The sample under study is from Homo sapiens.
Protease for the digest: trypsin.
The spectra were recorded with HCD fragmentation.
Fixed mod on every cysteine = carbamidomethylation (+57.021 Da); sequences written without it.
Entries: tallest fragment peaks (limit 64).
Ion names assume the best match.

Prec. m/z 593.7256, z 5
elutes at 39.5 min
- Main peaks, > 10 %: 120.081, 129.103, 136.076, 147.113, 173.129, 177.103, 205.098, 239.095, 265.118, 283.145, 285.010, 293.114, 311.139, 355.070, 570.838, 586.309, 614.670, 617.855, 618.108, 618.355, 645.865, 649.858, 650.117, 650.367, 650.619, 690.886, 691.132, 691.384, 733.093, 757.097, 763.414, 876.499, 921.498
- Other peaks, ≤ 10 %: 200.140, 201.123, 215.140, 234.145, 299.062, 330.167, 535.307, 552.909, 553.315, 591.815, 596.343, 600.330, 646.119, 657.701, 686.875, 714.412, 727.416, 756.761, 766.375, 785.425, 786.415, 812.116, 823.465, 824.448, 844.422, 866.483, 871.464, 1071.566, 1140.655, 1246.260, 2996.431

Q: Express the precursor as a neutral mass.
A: Computed: 2963.592 Da. Method: (m/z − 1.00728) × 5.

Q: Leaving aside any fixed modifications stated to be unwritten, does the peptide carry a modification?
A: None.

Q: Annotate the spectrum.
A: 147.113 [y1], 234.145 [y2], 871.464 [y8], 600.330 [y11^2], 649.858 [y12^2], 921.498 [y17^2], 614.670 [y17^3], 733.093 [y20^3], 756.761 [y21^3], 823.465 [y23^3], 866.483 [y24^3], 552.909 [y25^5], 205.098 [b2], 812.116 [b22^3], 129.103 [y1-H2O], 591.815 [y11-NH3^2], 553.315 [b10-H2O^2], 177.103 [a2], 330.167 [internal ESL], 120.081 [immonium F], 136.076 [immonium Y]

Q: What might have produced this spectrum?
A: GFYESLAKVKPGNFKVQTVSPREPASK (very high)